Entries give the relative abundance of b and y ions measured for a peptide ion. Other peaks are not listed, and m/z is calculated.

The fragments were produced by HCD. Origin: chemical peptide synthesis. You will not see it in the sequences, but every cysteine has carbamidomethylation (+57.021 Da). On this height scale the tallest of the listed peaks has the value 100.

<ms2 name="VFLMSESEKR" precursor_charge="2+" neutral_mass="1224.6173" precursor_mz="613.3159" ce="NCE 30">
<Mz>175.119 247.144 303.214 360.228 368.185 432.257 433.705 490.247 491.269 519.289 563.782 648.331 735.363 866.404 979.488 1051.513 1126.556</Mz>
<i>11 87 17 36 5 3 13 52 3 13 43 15 84 100 95 1 11</i>
<assignment>"y1" "b2" "y2" "b3" "y6++" "y3" "y7++" "y8++" "b4" "y4" "y9++" "y5" "y6" "y7" "y8" "b9" "y9"</assignment>
</ms2>

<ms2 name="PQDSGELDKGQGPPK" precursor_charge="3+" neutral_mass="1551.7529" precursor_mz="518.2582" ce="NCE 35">
<Mz>147.113 171.113 226.119 244.166 341.146 341.218 356.211 398.240 413.725 470.267 526.298 534.788 563.299 583.320 606.815 664.328 711.415 728.357 826.442 939.526 1125.590 1212.622 1327.649</Mz>
<i>7 2 8 14 2 15 8 14 5 12 5 3 22 23 67 100 11 3 15 7 3 2 1</i>
<assignment>"y1" "y3++" "b2" "y2" "b3" "y3" "y7++" "y4" "y8++" "y9++" "y5" "y10++" "y11++" "y6" "y12++" "y13++" "y7" "y14++" "y8" "y9" "y11" "y12" "y13"</assignment>
</ms2>

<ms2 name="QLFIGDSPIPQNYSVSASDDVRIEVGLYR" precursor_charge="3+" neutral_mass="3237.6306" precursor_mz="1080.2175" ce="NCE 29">
<Mz>175.119 242.150 389.218 502.302 552.830 736.399 790.407 858.436 883.458 1022.011 1134.566 1239.635 1283.151 1340.664 1369.175 1425.717 1499.251</Mz>
<i>11 18 36 8 12 5 8 8 9 8 100 38 29 13 55 20 10</i>
<assignment>"y1" "b2" "b3" "b4" "y9++" "y6" "y14++" "b8" "y16++" "y18++" "y20++" "y22++" "y23++" "y24++" "y25++" "y26++" "y27++"</assignment>
</ms2>

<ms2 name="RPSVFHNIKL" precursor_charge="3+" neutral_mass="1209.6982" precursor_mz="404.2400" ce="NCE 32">
<Mz>132.102 254.161 260.197 312.695 341.193 362.698 419.720 440.262 476.262 487.324 587.330 624.383 724.389 838.432 951.516</Mz>
<i>37 9 20 5 20 65 100 38 10 5 81 6 28 12 3</i>
<assignment>"y1" "b2" "y2" "y5++" "b3" "b6++" "b7++" "b4" "b8++" "y4" "b5" "y5" "b6" "b7" "b8"</assignment>
</ms2>

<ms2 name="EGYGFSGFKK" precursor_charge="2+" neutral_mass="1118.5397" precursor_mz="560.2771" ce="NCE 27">
<Mz>147.113 187.071 275.208 283.668 350.135 357.203 385.713 407.156 422.276 467.245 479.298 495.756 554.225 566.330 641.257 698.278 713.398 770.420 845.346 933.483 973.441 990.504</Mz>
<i>47 33 25 1 11 7 36 5 7 86 34 69 3 100 1 1 33 91 2 19 7 9</i>
<assignment>"y1" "b2" "y2" "y5++" "b3" "y6++" "y7++" "b4" "y3" "y8++" "y4" "y9++" "b5" "y5" "b6" "b7" "y6" "y7" "b8" "y8" "b9" "y9"</assignment>
</ms2>

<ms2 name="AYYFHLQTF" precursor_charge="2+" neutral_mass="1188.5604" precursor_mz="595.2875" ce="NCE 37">
<Mz>166.086 235.108 267.134 395.193 398.171 545.239 645.336 682.298 792.404 795.382 923.441 955.467</Mz>
<i>100 47 50 4 17 4 19 31 7 24 10 12</i>
<assignment>"y1" "b2" "y2" "y3" "b3" "b4" "y5" "b5" "y6" "b6" "b7" "y7"</assignment>
</ms2>

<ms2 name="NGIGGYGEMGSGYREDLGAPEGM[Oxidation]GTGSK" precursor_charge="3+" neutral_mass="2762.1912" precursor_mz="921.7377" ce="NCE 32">
<Mz>147.113 172.072 234.145 285.156 291.166 342.177 392.214 440.197 449.235 596.271 653.292 760.854 782.335 870.896 879.388 914.413 942.913 942.923 950.425 991.439 1007.446 1008.443 1072.965 1101.476 1120.530 1183.007 1211.518 1240.029 1296.571 1827.818</Mz>
<i>8 100 6 63 16 5 9 11 20 4 16 2 3 4 43 5 21 21 6 3 11 18 5 23 6 6 8 39 4 3</i>
<assignment>"y1" "b2" "y2" "b3" "y3" "b4" "y4" "y9++" "y5" "y6" "y7" "y15++" "y8" "y17++" "y9" "y18++" "b19++" "y19++" "y10" "b20++" "y11" "y20++" "y21++" "y22++" "y12" "y23++" "y24++" "y25++" "y26++" "y18"</assignment>
</ms2>

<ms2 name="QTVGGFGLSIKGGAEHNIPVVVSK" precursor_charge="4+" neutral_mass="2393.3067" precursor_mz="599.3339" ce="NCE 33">
<Mz>147.113 230.114 234.145 314.705 329.182 333.213 432.282 443.225 478.940 496.798 545.646 561.319 583.340 602.348 628.403 651.370 653.859 670.377 689.385 717.907 722.407 741.487 760.399 774.449 817.965 855.530 874.507 903.018 960.515 1033.573</Mz>
<i>20 16 40 6 4 20 11 8 3 10 7 2 4 22 100 13 20 28 86 19 13 14 4 7 28 15 4 10 3 5</i>
<assignment>"y1" "b2" "y2" "y6++" "b3" "y3" "y4" "b5" "y14+++" "y9++" "y16+++" "y10++" "y17+++" "y18+++" "y6" "y19+++" "y13++" "y20+++" "y21+++" "y14++" "y22+++" "y7" "b8" "y15++" "y16++" "y8" "y17++" "y18++" "b10" "y21++"</assignment>
</ms2>

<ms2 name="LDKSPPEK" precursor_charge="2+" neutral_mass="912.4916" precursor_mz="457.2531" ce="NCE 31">
<Mz>147.113 229.118 276.155 343.198 373.208 400.711 444.245 470.261 557.293 685.388 800.415</Mz>
<i>26 12 7 32 25 46 20 100 78 30 48</i>
<assignment>"y1" "b2" "y2" "y6++" "y3" "y7++" "b4" "y4" "y5" "y6" "y7"</assignment>
</ms2>

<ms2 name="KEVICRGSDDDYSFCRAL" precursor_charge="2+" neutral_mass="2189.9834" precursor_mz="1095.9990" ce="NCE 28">
<Mz>666.339 753.371 786.429 861.354 916.435 967.430 994.933 1030.452 1031.462 1031.952 1045.510 1146.488 1160.536 1275.563</Mz>
<i>4 5 12 4 100 37 20 11 57 6 54 44 36 44</i>
<assignment>"y5" "y6" "b6" "y14++" "y7" "y16++" "b16++" "b17++" "y8" "y17++" "b9" "y9" "b10" "b11"</assignment>
</ms2>